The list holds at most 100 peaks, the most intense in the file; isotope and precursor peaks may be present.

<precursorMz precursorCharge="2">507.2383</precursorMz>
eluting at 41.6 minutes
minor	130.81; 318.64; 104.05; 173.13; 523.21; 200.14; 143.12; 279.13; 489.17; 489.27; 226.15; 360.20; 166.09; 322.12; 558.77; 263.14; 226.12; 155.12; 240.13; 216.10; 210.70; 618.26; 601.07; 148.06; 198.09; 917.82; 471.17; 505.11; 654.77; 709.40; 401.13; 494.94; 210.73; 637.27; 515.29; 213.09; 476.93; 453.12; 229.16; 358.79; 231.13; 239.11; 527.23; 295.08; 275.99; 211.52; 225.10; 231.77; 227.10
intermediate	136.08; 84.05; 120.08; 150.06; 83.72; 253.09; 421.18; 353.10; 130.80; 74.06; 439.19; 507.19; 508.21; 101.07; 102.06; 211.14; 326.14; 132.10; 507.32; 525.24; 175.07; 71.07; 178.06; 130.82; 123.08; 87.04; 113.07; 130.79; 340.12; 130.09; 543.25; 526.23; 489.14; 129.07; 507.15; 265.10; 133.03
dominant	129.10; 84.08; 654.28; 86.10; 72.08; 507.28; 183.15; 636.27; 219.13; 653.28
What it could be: {"DHSVSQPIM": "almost certain, 99%"}
Modifications: none
Bond coverage: 7 of 8
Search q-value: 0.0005
Taxon: Homo sapiens
Observed mass: 1012.462 Da
Marked peaks: 654.28 is b6 | 86.10 is imm L/I | 72.08 is imm V | 636.27 is b6-H2O | 84.05 is imm Q-NH3 | 150.06 is y1 | 253.09 is b2 | 421.18 is b4-H2O | 439.19 is b4 | 101.07 is imm Q | 340.12 is b3 | 526.23 is b5 | 318.64 is b6-H2O²⁺ | 104.05 is imm M | 360.20 is y3 | 322.12 is b3-H2O | 263.14 is y2 | 637.27 is b6-H2O iso1 | 527.23 is b5 iso1 | 225.10 is a2

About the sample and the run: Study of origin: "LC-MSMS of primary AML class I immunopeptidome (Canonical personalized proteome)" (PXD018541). Biological source: Homo sapiens. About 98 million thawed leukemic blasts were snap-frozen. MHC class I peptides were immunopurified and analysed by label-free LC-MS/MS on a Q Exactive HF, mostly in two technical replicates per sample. The sample: material: leukemic blasts; clinical group: acute myeloid leukemia; extract: MHC class I peptides. Keep in mind that nobody digested this sample with a protease before measuring it. MS used: Q Exactive HF.